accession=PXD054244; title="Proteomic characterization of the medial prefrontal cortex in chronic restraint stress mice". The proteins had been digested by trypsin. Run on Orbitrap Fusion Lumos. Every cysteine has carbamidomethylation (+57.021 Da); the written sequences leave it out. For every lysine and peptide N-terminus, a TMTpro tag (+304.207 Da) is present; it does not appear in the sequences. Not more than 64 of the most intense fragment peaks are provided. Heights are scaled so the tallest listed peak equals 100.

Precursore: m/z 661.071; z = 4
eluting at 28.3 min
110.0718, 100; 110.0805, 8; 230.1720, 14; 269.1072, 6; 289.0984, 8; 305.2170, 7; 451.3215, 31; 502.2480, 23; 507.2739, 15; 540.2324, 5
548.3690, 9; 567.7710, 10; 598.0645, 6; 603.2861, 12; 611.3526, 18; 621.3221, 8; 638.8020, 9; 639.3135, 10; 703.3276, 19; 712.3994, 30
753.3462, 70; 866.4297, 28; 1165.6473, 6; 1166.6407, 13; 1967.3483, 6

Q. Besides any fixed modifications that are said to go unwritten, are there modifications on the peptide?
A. No reportable modification.

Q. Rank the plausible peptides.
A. {"SDMDIHMAAEHCQVTCK": "secure, 99%"}

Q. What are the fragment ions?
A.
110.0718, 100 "H immonium"; 110.0805, 8 "none"; 230.1720, 14 "none"; 269.1072, 6 "HM internal"; 289.0984, 8 "CQ internal"; 305.2170, 7 "tag ion"; 451.3215, 31 "y1"; 502.2480, 23 "b6 2+"; 507.2739, 15 "b2"; 540.2324, 5 "none"
548.3690, 9 "none"; 567.7710, 10 "b7 2+"; 598.0645, 6 "none"; 603.2861, 12 "b8 2+"; 611.3526, 18 "y2"; 621.3221, 8 "none"; 638.8020, 9 "b9 2+"; 639.3135, 10 "none"; 703.3276, 19 "b10 2+"; 712.3994, 30 "y3"
753.3462, 70 "b4"; 866.4297, 28 "b5"; 1165.6473, 6 "none"; 1166.6407, 13 "none"; 1967.3483, 6 "none"

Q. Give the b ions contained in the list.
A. b2, b4, b5, b6, b7, b8, b9 and b10.

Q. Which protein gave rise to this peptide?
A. TRAF-type zinc finger domain-containing protein 1 (Trafd1, Q3UDK1), residues 49 to 65.

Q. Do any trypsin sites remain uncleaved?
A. No, none.